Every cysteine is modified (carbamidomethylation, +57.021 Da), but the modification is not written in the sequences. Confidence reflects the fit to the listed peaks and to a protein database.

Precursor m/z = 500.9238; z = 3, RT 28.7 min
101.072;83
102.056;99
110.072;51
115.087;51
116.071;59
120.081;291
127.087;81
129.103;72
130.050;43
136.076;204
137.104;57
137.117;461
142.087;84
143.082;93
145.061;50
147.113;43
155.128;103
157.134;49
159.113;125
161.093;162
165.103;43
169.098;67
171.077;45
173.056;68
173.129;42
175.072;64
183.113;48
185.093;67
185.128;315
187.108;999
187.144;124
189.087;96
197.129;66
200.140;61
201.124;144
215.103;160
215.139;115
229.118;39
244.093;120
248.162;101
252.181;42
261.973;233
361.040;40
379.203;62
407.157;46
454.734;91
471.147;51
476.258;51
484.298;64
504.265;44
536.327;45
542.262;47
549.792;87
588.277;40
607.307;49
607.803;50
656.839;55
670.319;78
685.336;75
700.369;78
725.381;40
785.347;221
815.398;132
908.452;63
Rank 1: TSVDFK[Label:13C(6)15N(2)]DTDYK[Label:13C(6)15N(2)]R[Label:13C(6)15N(4)] (confidence 99%)
Mods: a heavy SILAC label on K6, a heavy SILAC label on K11 and a heavy SILAC label on R12 | Precursor error: +2.0 ppm | Share of listed intensity explained: 24% | From protein: Cytosolic purine 5'-nucleotidase (NT5C2, P49902) | Measured neutral mass: 1499.750 Da
Peak identities:
120.081: immonium F
136.076: immonium Y
161.093: a2
171.077: b2-H2O
185.128: y1
189.087: b2
476.258: y7++
484.298: y3
549.792: y8++
607.307: y9++
656.839: y10++
700.369: y5
815.398: y6

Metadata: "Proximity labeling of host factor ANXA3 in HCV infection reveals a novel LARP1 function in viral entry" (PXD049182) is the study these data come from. Recorded for this sample: organism: Homo sapiens; hepatitis C virus; strain: Huh7.5; material: cell lysate streptavidin pull-down; extract: biotinylated proteins, streptavidin enrichment, in-gel trypsin digest. Proteins were digested with trypsin. Spectra were acquired by HCD fragmentation; the instrument was Q Exactive.